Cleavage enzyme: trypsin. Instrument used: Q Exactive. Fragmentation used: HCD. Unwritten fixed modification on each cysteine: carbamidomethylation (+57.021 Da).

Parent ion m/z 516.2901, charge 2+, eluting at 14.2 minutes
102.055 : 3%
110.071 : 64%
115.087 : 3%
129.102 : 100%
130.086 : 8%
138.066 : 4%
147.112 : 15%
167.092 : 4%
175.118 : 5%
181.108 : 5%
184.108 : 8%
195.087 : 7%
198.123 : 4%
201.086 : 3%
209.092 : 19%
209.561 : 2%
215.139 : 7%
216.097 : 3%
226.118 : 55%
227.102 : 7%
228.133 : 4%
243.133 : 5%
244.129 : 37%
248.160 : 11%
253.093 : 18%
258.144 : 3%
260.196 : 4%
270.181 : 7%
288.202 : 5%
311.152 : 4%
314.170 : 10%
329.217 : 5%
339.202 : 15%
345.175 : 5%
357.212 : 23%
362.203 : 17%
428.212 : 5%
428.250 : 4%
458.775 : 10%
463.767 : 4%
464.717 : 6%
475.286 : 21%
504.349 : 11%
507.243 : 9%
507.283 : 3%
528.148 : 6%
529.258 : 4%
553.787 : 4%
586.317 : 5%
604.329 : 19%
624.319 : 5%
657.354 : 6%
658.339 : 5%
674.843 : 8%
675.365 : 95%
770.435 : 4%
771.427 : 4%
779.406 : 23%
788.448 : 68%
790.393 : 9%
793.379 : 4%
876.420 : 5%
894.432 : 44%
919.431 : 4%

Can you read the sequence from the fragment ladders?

The neutral mass of the precursor (m/z 516.2901, 2+) is 1030.566 Da.

y ladder from the C-terminus, baseline water + proton = 19.018:
y1 147.112: +128.094 = K
y2 248.160: +101.048 = T
y3 362.203: +114.043 = N
y4 475.286: +113.083 = L/I
y5 604.329: +129.043 = E
y6 675.365: +71.036 = A
y7 788.448: +113.083 = L/I
Remaining mass between the last y ion and MH+: 243.12 = maybe D + K, or R + S; order not shown

Beginning at a proton (1.007), read the b ions from the N-terminus:
b2 244.129: +243.122 = maybe D + K, or R + S; order not shown
b3 357.212: +113.083 = L/I
b4 428.250: +71.038 = A

These steps get as far as [gap 243.122]LAELNTK, leaving the gaps open. Any L could be I.

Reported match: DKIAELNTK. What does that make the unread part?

243.122 = DK (calculated 243.122)
Calculated mass 1030.566 Da; observed 1030.566 Da.

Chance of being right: 0.99
Marked peaks:
y1: 147.112
y2: 248.160
y3: 362.203
y4: 475.286
y5: 604.329
y6: 675.365
y7: 788.448
y8++: 458.775
b2: 244.129
b3: 357.212
b4: 428.250
y1-H2O: 129.102
y1-NH3: 130.086
y3-NH3: 345.175
y5-H2O: 586.317
y6-H2O: 657.354
y6-NH3: 658.339
y7-H2O: 770.435
y7-NH3: 771.427
b2-H2O: 226.118
b2-NH3: 227.102
b3-H2O: 339.202
a3: 329.217
p-H2O++: 507.283
int(AE): 201.086
int(EL-CO): 215.139
int(NT): 216.097
int(LN): 228.133
int(EL): 243.133
int(IAE): 314.170
int(AELN): 428.212
Imm-E: 102.055